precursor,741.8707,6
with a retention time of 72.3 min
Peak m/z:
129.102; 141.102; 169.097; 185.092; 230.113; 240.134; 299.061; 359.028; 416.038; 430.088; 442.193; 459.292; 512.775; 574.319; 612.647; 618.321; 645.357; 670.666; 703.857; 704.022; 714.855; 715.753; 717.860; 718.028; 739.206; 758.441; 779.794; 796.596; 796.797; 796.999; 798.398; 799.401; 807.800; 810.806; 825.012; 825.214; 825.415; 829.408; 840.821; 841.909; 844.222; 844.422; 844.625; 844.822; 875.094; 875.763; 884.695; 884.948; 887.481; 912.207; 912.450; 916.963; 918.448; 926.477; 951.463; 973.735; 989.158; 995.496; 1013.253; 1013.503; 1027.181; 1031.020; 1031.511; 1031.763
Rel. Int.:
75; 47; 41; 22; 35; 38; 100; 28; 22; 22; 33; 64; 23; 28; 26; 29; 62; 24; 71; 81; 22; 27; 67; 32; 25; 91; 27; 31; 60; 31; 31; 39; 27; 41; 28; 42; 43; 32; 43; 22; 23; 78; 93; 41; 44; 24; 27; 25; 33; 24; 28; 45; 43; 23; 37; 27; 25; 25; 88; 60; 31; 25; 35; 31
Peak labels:
758.441 y7
129.102 y1-H2O
459.292 y4
645.357 y6
875.094 y22^3
240.134 int. PAA
230.113 b3
442.193 int. PAASD
887.481 y8
829.408 y21^3
798.398 y14^2
1027.181 b28^3
618.321 y11-NH3^2
912.450 b10
574.319 y5
926.477 y16^2
512.775 y9^2
Rank 1: GATPAASDIQEAKEILVEHYDNIEQKIDDIDHEIADLQAK
Estimated probability: 90%
Competing matches: none
Theoretical neutral mass: 4445.1874 Da
Mass error: -1.5 ppm
Bond coverage: 13 of 39
Protein: Proline/betaine transporter (proP, P0C0L8)
Residues: 448-487

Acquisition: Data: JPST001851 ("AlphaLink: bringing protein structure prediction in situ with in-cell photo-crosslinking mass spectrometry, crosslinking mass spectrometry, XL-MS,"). The sample was prepared from Escherichia coli. Digest: trypsin. Instrument of acquisition: Orbitrap Fusion Lumos.